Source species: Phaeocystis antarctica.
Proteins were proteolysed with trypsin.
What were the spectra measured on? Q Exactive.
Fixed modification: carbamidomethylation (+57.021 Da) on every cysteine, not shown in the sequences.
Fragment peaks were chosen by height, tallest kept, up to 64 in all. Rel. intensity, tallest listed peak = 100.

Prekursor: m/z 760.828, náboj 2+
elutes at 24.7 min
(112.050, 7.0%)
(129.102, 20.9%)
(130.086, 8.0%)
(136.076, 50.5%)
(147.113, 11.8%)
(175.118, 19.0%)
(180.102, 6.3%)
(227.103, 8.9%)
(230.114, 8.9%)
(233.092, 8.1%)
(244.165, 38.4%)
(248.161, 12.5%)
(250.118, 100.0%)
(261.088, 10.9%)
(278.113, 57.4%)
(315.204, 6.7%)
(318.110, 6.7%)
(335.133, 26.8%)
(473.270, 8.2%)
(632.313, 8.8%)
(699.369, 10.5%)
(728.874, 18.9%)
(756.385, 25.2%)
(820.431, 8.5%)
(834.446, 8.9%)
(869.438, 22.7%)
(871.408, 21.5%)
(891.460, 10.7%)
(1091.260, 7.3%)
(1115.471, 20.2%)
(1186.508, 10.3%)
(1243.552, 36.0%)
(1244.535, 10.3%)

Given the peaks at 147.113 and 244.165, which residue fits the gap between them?
The spacing of 97.052 matches proline (P), whose residue mass is 97.053.

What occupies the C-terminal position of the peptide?
Lysine, written K.

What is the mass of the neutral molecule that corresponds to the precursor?
With 1.00728 as the proton mass, (m/z − 1.00728) × 2 = 1519.641 Da.

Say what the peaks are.
147.113 → y1 +K
244.165 → y2 +P
315.204 → y3 +A
473.270 → y5 +SA
699.369 → y7 +PE
756.385 → y8 +G
871.408 → y9 +D
1115.471 → y11 +DE
1186.508 → y12 +A
1243.552 → y13 +G
278.113 → b2 +NY
335.133 → b3 +G
129.102 → y1-H2O
130.086 → y1-NH3
261.088 → b2-NH3
318.110 → b3-NH3
250.118 → a2
227.103 → int. PE
230.114 → int. SAA
136.076 → Y immonium

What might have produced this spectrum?
NYGADEDGPESAAPK
Reliability: almost certain, 99%

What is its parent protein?
Uncharacterized protein (PANT1444_LOCUS15652, A0A7S0HVC3), residues 72 to 86; the same sequence is also encoded elsewhere (other genes: 1).

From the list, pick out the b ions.
b2 and b3.

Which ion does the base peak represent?
That's a2 at m/z 250.118, in other words the first 2 residues (NY), charge 1+, minus CO.